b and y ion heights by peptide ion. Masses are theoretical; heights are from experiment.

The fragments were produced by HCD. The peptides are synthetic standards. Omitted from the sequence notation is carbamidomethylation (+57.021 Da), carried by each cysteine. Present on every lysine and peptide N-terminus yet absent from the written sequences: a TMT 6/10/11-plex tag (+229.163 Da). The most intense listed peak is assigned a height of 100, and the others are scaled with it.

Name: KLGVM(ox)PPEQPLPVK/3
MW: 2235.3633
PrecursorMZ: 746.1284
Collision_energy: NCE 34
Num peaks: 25
286.70 15 y3²⁺
294.22 1 b1²⁺
343.24 1 y4²⁺
376.28 28 y1
379.27 6 b3²⁺
428.80 21 b4²⁺
475.34 5 y2
502.32 52 b5²⁺
550.85 7 b6²⁺
568.85 2 y8²⁺
572.40 100 y3
587.43 6 b1
617.37 43 y9²⁺
663.90 22 b8²⁺
685.48 7 y4
700.51 3 b2
727.93 36 b9²⁺
757.53 6 b3
776.45 2 b10²⁺
782.53 51 y5
832.99 4 b11²⁺
856.60 19 b4
1003.64 16 b5
1136.69 4 y8
1233.74 3 y9

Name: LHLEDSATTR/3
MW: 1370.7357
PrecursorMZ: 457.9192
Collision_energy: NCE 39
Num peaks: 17
175.12 22 y1
240.66 55 b2²⁺
276.17 7 y2
297.20 11 b3²⁺
343.25 83 b1
361.72 11 b4²⁺
377.21 14 y3
419.24 12 b5²⁺
448.25 12 y4
462.75 3 b6²⁺
480.31 100 b2
515.25 1 y9²⁺
535.28 33 y5
593.40 4 b3
650.31 24 y6
779.35 17 y7
892.44 3 y8

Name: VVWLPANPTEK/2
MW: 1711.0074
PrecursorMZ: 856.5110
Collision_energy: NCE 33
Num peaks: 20
329.24 45 b1
376.28 22 y1
428.31 58 b2
493.28 6 y7²⁺
505.32 7 y2
549.82 2 y8²⁺
606.37 2 y3
614.39 74 b3
703.42 44 y4
727.47 82 b4
817.46 13 y5
824.52 2 b5
888.50 5 y6
895.56 5 b6
985.55 100 y7
1009.60 9 b7
1098.64 16 y8
1284.71 12 y9
1336.75 1 b10
1383.78 7 y10

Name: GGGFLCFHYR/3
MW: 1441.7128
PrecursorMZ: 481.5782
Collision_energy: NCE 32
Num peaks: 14
175.12 24 y1
238.12 14 y3²⁺
311.66 5 y4²⁺
338.18 26 y2
391.67 15 y5²⁺
401.23 40 b3
475.24 33 y3
548.30 100 b4
622.31 49 y4
661.39 33 b5
782.34 56 y5
821.42 12 b6
895.42 8 y6
968.49 4 b7

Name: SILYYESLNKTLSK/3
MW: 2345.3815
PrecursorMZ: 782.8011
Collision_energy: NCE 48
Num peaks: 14
317.20 100 b1
376.28 28 y1
430.29 69 b2
463.31 20 y2
543.37 52 b3
574.87 1 y6²⁺
576.39 9 y3
677.44 11 y4
706.43 23 b4
869.50 6 b5
998.54 6 b6
1085.57 3 b7
1148.74 1 y6
1312.70 1 b9

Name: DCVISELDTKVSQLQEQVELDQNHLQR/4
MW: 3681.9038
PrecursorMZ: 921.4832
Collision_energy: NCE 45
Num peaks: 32
175.12 26 y1
277.16 4 y4²⁺
303.18 20 y2
334.19 1 y5²⁺
345.20 33 b1
416.26 21 y3
455.73 3 y7²⁺
505.23 65 b2
512.27 1 y8²⁺
553.32 19 y4
604.30 100 b3
667.36 15 y5
717.38 60 b4
795.42 56 y6
804.41 28 b5
810.44 50 b10²⁺
859.97 23 b11²⁺
903.49 30 b12²⁺
910.45 30 y7
933.45 47 b6
967.52 32 b13²⁺
1023.53 30 y8
1024.06 8 b14²⁺
1046.54 10 b7
1088.09 6 b15²⁺
1152.58 34 y9
1161.57 30 b8
1216.64 2 b17²⁺
1251.64 18 y10
1262.61 6 b9
1379.70 3 y11
1508.75 3 y12

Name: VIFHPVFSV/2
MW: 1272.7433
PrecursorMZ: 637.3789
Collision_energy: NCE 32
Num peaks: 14
118.09 2 y1
205.12 6 y2
329.24 6 b1
352.19 10 y3
363.73 92 b4²⁺
412.26 31 b5²⁺
442.32 10 b2
461.79 85 b6²⁺
535.32 38 b7²⁺
548.31 26 y5
578.84 16 b8²⁺
589.39 50 b3
726.45 100 b4
922.57 5 b6

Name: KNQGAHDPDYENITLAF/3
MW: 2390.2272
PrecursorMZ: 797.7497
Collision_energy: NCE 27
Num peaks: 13
166.09 17 y1
237.12 24 y2
350.21 3 y3
451.26 3 y4
547.83 21 b6²⁺
605.34 100 b7²⁺
711.38 38 b9²⁺
792.91 17 b10²⁺
857.43 38 b11²⁺
914.45 52 b12²⁺
971.00 21 b13²⁺
1021.52 10 b14²⁺
1209.67 7 b7

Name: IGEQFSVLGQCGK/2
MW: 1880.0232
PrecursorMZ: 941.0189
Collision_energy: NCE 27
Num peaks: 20
343.25 94 b1
376.28 24 y1
400.28 16 b2
433.30 43 y2
529.32 72 b3
593.33 52 y3
657.38 43 b4
721.39 15 y4
778.41 100 y5
804.45 37 b5
891.48 98 b6
990.55 66 b7
1077.59 28 y8
1103.63 37 b8
1160.65 7 b9
1224.66 16 y9
1288.71 10 b10
1352.72 10 y10
1505.76 3 b12
1538.78 14 y12

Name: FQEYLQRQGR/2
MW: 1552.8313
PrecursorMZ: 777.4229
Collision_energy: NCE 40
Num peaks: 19
175.12 41 y1
232.14 15 y2
360.20 37 y3
377.24 61 b1
460.76 3 y7²⁺
505.30 48 b2
589.31 8 y9²⁺
597.83 17 b7²⁺
634.34 100 b3
661.86 3 b8²⁺
690.37 13 b9²⁺
757.44 9 y6
797.40 83 b4
910.49 48 b5
920.51 10 y7
1038.55 28 b6
1049.55 4 y8
1177.61 18 y9
1194.65 7 b7

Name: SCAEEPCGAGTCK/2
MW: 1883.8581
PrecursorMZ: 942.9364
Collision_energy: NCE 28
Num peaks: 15
317.20 13 b1
376.28 11 y1
477.23 10 b2
536.31 13 y2
548.27 13 b3
677.31 34 b4
694.38 23 y4
806.36 100 b5
822.43 13 y6
1063.44 6 b7
1079.52 92 y8
1191.50 10 b9
1208.56 14 y9
1337.60 6 y10
1568.67 6 y12

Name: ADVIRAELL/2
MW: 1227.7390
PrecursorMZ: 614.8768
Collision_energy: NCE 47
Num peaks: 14
132.10 9 y1
245.19 9 y2
301.21 14 b1
392.75 18 b5²⁺
416.23 100 b2
428.27 3 b6²⁺
445.27 2 y4
492.79 9 b7²⁺
515.30 85 b3
601.37 8 y5
628.39 22 b4
714.45 3 y6
813.52 19 y7
928.55 4 y8

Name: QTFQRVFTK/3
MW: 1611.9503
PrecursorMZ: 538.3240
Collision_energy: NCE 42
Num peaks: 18
120.08 100 Imm-F
358.23 61 b1
376.28 83 y1
440.28 5 y5²⁺
445.76 39 b5²⁺
459.28 83 b2
477.32 93 y2
495.29 7 b6²⁺
504.31 6 y6²⁺
568.82 7 b7²⁺
577.85 14 y7²⁺
606.34 63 b3
619.35 9 b8²⁺
624.39 96 y3
628.37 54 y8²⁺
723.46 42 y4
734.40 25 b4
1237.69 2 b8